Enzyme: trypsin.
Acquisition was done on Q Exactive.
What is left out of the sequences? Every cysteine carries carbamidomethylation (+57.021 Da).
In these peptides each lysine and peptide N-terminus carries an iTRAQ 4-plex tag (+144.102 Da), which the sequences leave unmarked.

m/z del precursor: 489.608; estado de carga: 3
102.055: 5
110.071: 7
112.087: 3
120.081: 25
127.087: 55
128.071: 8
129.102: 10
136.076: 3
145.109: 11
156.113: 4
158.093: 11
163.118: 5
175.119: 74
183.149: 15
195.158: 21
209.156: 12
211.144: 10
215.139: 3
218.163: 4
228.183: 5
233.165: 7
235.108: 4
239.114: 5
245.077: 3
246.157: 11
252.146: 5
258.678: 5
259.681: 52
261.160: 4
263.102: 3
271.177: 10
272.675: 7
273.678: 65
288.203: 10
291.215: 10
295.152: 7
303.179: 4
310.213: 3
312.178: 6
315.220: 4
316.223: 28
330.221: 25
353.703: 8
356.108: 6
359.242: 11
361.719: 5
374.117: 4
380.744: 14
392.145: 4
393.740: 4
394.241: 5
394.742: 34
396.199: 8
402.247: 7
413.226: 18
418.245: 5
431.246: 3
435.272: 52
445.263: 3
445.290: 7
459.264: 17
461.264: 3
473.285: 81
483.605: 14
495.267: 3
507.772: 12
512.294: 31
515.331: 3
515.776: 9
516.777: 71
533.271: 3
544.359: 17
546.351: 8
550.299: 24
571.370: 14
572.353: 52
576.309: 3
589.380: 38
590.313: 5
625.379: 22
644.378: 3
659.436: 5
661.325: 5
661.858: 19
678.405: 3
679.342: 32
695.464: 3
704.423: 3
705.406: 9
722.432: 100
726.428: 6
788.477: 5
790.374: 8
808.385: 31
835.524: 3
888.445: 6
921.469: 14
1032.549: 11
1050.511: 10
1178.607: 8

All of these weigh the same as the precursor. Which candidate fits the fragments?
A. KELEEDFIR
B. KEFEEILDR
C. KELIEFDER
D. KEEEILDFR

A, that is, KELEEDFIR. Counting the matched b and y ions gives 19 for A, 6 for B, 9 for C and 8 for D.

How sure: 0.99
Interpreted peaks: 175.12 = y1 +R | 288.20 = y2 +I | 435.27 = y3 +F | 550.30 = y4 +D | 679.34 = y5 +E | 808.39 = y6 +E | 921.47 = y7 +L | 1050.51 = y8 +E | 209.16 = b1++ +K | 546.35 = b2 +E | 273.68 = b2++ | 659.44 = b3 +L | 330.22 = b3++ | 788.48 = b4 +E | 394.74 = b4++ | 459.26 = b5++ +E | 1032.55 = b6 +D | 516.78 = b6++ | 590.31 = b7++ +F | 158.09 = y1-NH3 | 271.18 = y2-NH3 | 418.25 = y3-NH3 | 533.27 = y4-NH3 | 661.33 = y5-H2O | 790.37 = y6-H2O | 507.77 = b6-H2O++ | 483.61 = precursor-H2O+++ | 233.17 = internal-FI-CO | 235.11 = internal-DF-CO | 245.08 = internal-ED | 261.16 = internal-FI | 263.10 = internal-DF | 356.11 = internal-EED-H2O | 374.12 = internal-EED | 392.15 = internal-EDF | 102.06 = immonium E | 112.09 = immonium R-NH3 | 120.08 = immonium F | 145.11 = tag ion